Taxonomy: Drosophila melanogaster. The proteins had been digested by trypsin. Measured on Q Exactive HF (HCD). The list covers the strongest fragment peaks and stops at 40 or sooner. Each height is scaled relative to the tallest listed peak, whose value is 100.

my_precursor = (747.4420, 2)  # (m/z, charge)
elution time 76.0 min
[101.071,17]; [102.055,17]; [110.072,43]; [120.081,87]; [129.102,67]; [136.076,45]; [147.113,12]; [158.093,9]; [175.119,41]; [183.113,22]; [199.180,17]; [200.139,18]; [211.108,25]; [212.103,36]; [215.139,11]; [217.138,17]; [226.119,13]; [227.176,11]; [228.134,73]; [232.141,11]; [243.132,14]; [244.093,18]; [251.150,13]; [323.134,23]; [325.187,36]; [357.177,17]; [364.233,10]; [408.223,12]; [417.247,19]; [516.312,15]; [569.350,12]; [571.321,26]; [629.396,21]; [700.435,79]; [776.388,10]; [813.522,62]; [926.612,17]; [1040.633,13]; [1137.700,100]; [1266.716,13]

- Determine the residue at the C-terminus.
  Arginine, written R.

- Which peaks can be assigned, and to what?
  y1 +R at 175.12 | y3 +LE at 417.25 | y4 +V at 516.31 | y5 +L at 629.40 | y6 +A at 700.44 | y7 +I at 813.52 | y8 +L at 926.61 | y9 +N at 1040.63 | y10 +P at 1137.70 | y10²⁺ at 569.35 | b2 +LN at 228.13 | b3 +E at 357.18 | y1-NH3 at 158.09 | b2-NH3 at 211.11 | a2 at 200.14 | int(LI-CO) at 199.18 | int(PN) at 212.10 | int(LE-CO) at 215.14 | int(LI) at 227.18 | int(LE) at 243.13 | int(NE) at 244.09 | int(PNL) at 325.19 | immonium E at 102.06

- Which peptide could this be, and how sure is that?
  LNEPNLIALVLER (0.99)

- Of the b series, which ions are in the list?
  b2 and b3.

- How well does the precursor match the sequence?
  By calculation the m/z is 747.4379, which means an error of +5.4 ppm.